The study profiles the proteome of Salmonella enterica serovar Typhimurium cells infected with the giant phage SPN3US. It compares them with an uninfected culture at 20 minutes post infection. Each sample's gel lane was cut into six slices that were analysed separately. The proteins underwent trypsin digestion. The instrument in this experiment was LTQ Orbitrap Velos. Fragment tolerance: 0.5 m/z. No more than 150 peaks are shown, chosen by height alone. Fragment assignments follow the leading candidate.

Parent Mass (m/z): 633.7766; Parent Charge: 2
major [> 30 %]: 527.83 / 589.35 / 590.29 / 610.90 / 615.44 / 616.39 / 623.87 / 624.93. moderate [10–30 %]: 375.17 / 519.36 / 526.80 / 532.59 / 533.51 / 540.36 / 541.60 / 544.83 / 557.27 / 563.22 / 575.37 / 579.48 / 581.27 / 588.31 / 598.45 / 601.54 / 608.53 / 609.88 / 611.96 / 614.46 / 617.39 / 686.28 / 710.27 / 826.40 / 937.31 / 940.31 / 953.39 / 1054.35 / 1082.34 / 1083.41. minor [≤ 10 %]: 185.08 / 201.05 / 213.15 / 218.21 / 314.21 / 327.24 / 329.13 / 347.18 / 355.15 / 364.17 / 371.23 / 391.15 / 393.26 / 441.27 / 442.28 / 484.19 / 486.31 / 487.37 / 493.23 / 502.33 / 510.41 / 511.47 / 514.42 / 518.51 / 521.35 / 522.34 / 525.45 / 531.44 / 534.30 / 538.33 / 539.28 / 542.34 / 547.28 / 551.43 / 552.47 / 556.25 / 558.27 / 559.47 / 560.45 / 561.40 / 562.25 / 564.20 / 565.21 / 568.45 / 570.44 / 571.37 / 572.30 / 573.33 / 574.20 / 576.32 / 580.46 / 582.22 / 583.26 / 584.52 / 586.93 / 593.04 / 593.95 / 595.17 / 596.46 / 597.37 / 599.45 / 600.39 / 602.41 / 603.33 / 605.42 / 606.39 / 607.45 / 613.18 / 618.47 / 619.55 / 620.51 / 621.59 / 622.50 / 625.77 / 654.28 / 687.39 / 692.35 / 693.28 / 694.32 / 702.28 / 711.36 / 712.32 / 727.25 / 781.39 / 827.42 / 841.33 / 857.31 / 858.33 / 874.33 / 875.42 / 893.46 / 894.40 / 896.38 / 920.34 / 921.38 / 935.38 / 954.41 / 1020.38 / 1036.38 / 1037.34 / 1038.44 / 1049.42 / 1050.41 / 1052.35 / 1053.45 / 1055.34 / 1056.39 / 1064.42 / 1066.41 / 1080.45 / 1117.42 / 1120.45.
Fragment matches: 393.26 [y2] | 540.36 [y3] | 826.40 [y6] | 940.31 [y7] | 1054.35 [y8] | 527.83 [y8++] | 213.15 [b2] | 327.24 [b3] | 441.27 [b4] | 727.25 [b7] | 874.33 [b8] | 375.17 [y2-H2O] | 1036.38 [y8-H2O] | 1037.34 [y8-NH3] | 538.33 [b5-NH3] | 710.27 [b7-NH3] | 857.31 [b8-NH3] | 185.08 [a2] | 624.93 [parent-H2O++] | 827.42 [y6 isotope] | 875.42 [b8 isotope] | 1038.44 [y8-NH3 isotope] | 1055.34 [y8 isotope]
Suggested sequence: VINNNGDM[Oxidation]W[Dioxidation]R
Posterior probability: 90%
Mods: oxidation on M8 and dioxidation on W9; Chemical formula: C51H79N17O19S; Share of listed intensity explained: 20%; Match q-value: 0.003; Measured neutral mass: 1265.539 Da